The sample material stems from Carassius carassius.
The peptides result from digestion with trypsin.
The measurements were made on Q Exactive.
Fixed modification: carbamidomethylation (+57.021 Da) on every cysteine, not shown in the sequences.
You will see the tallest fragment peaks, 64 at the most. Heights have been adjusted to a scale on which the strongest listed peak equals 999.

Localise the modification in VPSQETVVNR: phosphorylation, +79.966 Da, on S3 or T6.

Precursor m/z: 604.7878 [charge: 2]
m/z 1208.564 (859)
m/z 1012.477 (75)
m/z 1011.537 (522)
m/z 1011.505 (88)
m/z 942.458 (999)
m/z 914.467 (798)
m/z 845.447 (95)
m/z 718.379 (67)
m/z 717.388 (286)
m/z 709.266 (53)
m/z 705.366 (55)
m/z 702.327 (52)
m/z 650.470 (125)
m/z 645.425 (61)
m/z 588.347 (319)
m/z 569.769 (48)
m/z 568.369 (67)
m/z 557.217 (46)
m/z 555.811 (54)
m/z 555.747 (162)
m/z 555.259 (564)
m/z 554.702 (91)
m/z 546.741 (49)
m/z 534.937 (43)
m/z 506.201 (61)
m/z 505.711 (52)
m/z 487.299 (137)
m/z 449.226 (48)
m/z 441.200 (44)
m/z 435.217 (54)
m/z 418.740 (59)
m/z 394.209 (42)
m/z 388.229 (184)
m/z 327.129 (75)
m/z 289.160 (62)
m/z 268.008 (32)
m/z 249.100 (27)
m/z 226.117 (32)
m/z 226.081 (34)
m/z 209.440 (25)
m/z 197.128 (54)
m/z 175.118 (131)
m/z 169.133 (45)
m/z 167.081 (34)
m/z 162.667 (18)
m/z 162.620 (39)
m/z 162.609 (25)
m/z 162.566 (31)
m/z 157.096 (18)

The site that agrees with y5 at 588.347, y6 at 717.388 and y7 at 845.447 is S3 and not T6. So it is S3: VPS(ph)QETVVNR.

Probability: 99%
Ions assigned:
  169.133 a2
  175.118 y1
  197.128 b2
  289.160 y2
  388.229 y3
  394.209 b4-H3PO4
  487.299 y4
  546.741 y9-NH3++
  555.259 y9++
  588.347 y5
  717.388 y6
  845.447 y7
  914.467 y8-H3PO4
  1011.537 y9-H3PO4
  1208.564 precursor